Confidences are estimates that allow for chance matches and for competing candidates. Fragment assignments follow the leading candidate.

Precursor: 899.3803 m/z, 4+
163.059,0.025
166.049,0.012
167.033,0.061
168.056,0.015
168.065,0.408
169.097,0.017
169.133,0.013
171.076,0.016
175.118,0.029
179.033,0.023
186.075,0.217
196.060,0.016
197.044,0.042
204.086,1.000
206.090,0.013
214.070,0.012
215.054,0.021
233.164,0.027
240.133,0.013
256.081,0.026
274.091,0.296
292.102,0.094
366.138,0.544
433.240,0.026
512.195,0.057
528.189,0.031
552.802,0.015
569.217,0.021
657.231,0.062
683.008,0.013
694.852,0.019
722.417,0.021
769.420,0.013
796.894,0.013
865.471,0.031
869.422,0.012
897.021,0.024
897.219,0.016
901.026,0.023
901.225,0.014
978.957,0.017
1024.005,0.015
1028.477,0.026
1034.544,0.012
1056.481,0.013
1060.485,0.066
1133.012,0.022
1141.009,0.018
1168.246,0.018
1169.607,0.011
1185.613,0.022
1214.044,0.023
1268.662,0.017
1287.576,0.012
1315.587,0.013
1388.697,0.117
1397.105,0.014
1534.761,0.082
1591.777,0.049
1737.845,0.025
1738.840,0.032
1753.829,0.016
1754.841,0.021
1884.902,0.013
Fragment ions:
175.12  y1 +R
722.42  y6
168.07  HexNAc-2H2O
186.08  HexNAc-H2O
204.09  HexNAc
274.09  NeuAc-H2O
292.10  NeuAc
366.14  HexHexNAc
512.20  HexHexNAcFuc
528.19  Hex2HexNAc
657.23  HexHexNAcNeuAc
694.85  Y1^2
869.42  Y2+Fuc^2
1185.61  Y0
1388.70  Y1
1534.76  Y1+Fuc
1591.78  Y2
1737.85  Y2+Fuc
1753.83  Y3
1738.84  Y2+Fuc 13C
1754.84  Y3 13C
Potential peptides:
  SYNVTSVLFR carrying about 2409 Da of N-glycan of unsettled composition 90%
Precursor neutral mass: 3593.492 Da

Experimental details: The proteins had been digested by trypsin. Ions fragmented via HCD.